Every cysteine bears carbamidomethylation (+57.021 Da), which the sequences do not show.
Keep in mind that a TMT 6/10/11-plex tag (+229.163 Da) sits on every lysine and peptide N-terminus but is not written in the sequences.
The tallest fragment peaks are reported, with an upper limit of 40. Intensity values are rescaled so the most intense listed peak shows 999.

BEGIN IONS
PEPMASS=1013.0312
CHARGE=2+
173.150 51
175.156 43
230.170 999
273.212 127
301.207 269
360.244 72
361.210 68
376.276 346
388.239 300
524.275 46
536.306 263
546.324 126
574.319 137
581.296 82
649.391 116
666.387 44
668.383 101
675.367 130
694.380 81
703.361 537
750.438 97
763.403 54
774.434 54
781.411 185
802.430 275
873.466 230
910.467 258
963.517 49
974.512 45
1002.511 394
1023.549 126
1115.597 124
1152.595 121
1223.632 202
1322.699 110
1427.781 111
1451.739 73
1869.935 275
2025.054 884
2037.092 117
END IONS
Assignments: whole tag = 230.170 | a1 = 273.212 | b1 = 301.207 | a2 = 360.244 | y1 = 376.276 | b2 = 388.239 | y2 = 536.306 | a3 = 546.324 | b3 = 574.319 | y3 = 649.391 | a4 = 675.367 | b4 = 703.361 | y4 = 750.438 | a5 = 774.434 | b5 = 802.430 | b6 = 873.466 | y5 = 910.467 | a7 = 974.512 | b7 = 1002.511 | y6 = 1023.549 | b8 = 1115.597 | y7 = 1152.595 | y8 = 1223.632 | y9 = 1322.699 | y10 = 1451.739 | parent = 2025.054
Best hit: ASWEVAEICTLCK (secure, 99%)
Mods: only the fixed ones
Molecular formula: C83[13C]8H147N19[15N]2O26S2
Precursor mass error: +0.1 ppm
Bonds covered: 12 of 12
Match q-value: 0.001
Protein: Aflatoxin B1 aldehyde reductase member 2 (AKR7A2, O43488)
Protein positions: 174-186
Measured neutral mass: 2024.048 Da
Peptide ends: one end was not made by the enzyme

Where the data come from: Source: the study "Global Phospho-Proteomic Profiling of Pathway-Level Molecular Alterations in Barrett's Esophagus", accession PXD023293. Material from Homo sapiens was analysed. Protein cleavage by trypsin. Run on Q Exactive HF-X. These are deconvoluted peaks, so an ion of higher charge, the precursor included, can appear at its 1+ m/z.